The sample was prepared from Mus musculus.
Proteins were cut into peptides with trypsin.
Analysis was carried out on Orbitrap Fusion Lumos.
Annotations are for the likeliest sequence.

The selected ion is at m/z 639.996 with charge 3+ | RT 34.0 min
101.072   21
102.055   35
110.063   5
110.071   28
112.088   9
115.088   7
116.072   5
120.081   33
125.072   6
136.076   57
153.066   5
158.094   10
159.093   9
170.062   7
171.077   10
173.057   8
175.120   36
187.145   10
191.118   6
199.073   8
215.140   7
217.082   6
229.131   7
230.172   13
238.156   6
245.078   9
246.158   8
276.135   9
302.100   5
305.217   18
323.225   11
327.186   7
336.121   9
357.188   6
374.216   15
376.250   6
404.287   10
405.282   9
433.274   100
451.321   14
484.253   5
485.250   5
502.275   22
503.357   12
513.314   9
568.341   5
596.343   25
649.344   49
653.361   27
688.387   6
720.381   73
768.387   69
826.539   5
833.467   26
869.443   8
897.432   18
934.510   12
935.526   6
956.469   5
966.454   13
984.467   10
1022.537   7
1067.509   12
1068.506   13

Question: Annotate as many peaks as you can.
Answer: y1 at 175.12, y2 at 246.16, y3 at 374.22, y4 at 502.28, y5 at 649.34, y6 at 720.38, y7 at 833.47, y8 at 934.51, b1 at 433.27, b2 at 596.34, b3 at 653.36, b4 at 768.39, b5 at 897.43, b6 at 984.47, y1-NH3 at 158.09, y2-NH3 at 229.13, y3-NH3 at 357.19, y4-NH3 at 485.25, b6-H2O at 966.45, b7-H2O at 1067.51, a1 at 405.28, a2 at 568.34, a5 at 869.44, a6 at 956.47, GD internal at 173.06, TL-CO internal at 187.15, ES-H2O internal at 199.07, TL internal at 215.14, ES internal at 217.08, DE internal at 245.08, FQ internal at 276.14, GDE internal at 302.10, YGD internal at 336.12, Imm-Q at 101.07, Imm-E at 102.06, Imm-R-NH3 at 112.09, Imm-F at 120.08, Imm-Y at 136.08, cleaved tag at 305.22, b7-H2O 13C at 1068.51

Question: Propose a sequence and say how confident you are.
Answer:
1. [TMTpro]-QYGDESTLAFQQAR, 99%

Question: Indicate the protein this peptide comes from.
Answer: Phosphatidylinositol 4-kinase alpha (Pi4ka, E9Q3L2), residues 1926 to 1939.

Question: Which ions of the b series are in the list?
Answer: b1, b2, b3, b4, b5 and b6.